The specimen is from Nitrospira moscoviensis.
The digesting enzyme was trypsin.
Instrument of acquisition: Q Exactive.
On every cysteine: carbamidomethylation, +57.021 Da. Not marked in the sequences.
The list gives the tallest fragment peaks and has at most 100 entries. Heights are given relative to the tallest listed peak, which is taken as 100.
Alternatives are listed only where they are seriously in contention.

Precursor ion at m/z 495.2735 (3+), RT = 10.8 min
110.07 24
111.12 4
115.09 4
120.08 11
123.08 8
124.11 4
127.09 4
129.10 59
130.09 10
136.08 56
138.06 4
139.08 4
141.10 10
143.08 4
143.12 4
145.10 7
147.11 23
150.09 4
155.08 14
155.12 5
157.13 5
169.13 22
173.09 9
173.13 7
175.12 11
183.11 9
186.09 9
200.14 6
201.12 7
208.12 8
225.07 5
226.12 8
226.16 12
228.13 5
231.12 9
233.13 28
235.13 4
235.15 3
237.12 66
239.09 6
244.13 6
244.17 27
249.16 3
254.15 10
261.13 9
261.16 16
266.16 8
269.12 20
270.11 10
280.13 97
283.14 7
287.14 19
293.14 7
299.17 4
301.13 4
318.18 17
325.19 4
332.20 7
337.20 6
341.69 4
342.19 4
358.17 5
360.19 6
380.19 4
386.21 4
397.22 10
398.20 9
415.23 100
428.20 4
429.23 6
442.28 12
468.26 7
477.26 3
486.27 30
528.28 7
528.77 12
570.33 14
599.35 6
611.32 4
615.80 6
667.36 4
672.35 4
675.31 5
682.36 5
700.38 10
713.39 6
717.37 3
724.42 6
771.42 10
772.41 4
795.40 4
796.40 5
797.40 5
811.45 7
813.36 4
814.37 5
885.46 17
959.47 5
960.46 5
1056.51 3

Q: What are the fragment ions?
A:
  147.11 y1 +K
  261.16 y2 +N
  318.18 y3 +G
  415.23 y4 +P
  208.12 y4++
  486.27 y5 +A
  599.35 y6 +L
  713.39 y7 +N
  266.16 b2 +KH
  429.23 b3 +Y
  700.38 b6 +VTA
  771.42 b7 +A
  386.21 b7++
  885.46 b8 +N
  129.10 y1-H2O
  130.09 y1-NH3
  244.13 y2-NH3
  397.22 y4-H2O
  398.20 y4-NH3
  235.13 y5-NH3++
  682.36 b6-H2O
  341.69 b6-H2O++
  226.12 int APG
  269.12 int PGN
  299.17 int ANL
  358.17 int TAAN
  110.07 imm(H)
  136.08 imm(Y)

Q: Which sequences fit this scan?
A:
* KHYVTAANLAPGNK 99%

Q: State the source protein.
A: Uncharacterized protein (NITMOv2_2263, A0A0K2GCT6), residues 98 to 111.

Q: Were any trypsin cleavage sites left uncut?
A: 1 missed, following K1.